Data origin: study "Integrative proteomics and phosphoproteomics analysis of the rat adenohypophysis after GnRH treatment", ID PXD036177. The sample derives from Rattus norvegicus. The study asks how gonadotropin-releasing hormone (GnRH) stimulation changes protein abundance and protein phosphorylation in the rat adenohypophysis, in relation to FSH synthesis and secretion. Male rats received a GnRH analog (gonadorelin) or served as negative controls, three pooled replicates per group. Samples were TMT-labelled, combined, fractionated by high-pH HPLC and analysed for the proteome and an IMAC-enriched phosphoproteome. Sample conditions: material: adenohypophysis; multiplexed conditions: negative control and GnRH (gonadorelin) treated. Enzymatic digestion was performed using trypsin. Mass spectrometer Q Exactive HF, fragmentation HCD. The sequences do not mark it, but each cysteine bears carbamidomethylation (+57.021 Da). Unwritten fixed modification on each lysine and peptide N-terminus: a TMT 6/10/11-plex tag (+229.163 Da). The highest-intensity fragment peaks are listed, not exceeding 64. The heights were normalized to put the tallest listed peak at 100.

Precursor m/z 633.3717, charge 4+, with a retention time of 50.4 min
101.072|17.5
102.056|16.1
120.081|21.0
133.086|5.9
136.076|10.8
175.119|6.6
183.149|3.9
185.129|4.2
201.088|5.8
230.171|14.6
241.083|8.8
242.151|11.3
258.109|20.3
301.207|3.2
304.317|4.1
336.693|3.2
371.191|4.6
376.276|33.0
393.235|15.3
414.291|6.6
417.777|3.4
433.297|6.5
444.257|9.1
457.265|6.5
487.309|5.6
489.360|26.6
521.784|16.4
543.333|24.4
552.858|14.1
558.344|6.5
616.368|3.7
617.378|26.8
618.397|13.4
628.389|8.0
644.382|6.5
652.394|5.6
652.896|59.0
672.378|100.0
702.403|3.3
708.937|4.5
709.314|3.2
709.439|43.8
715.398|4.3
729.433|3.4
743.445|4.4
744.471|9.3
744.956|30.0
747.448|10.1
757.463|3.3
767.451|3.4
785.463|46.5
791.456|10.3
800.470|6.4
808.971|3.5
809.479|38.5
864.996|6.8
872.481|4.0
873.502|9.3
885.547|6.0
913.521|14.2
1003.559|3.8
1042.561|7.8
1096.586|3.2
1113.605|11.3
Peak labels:
376.276	y1 +K
489.360	y2 +L
618.397	y3 +E
747.448	y4 +E
552.858	y5(2+) +K
617.378	y6(2+) +E
652.896	y7(2+) +A
709.439	y8(2+) +L
744.956	y9(2+) +A
809.479	y10(2+) +E
873.502	y11(2+) +Q
301.207	b1 +A
414.291	b2 +L
543.333	b3 +E
672.378	b4 +E
785.463	b5 +L
913.521	b6 +Q
1042.561	b7 +E
1113.605	b8 +A
729.433	y4-H2O
644.382	y7-NH3(2+)
800.470	y10-H2O(2+)
864.996	y11-NH3(2+)
767.451	b5-H2O
1096.586	b8-NH3
757.463	a5
185.129	int(AL)
201.088	int(EA)
242.151	int(LQ)
258.109	int(QE)
371.191	int(ELQ)
487.309	int(EK)
558.344	int(AEK)
101.072	Q immonium
102.056	E immonium
230.171	intact tag
Putative IDs: {"ALEELQEALAEKEELK": "99%"}
Matched intensity: 77%
Neutral mass: 2529.458 Da
Order not fixed by the main ion series: none
Probable co-eluting peptide: DAVLYFSESLVPTAR [z=3] - y1 175.119, y4 444.257, b4 628.389, y7 743.445, b5 791.456, y8 872.481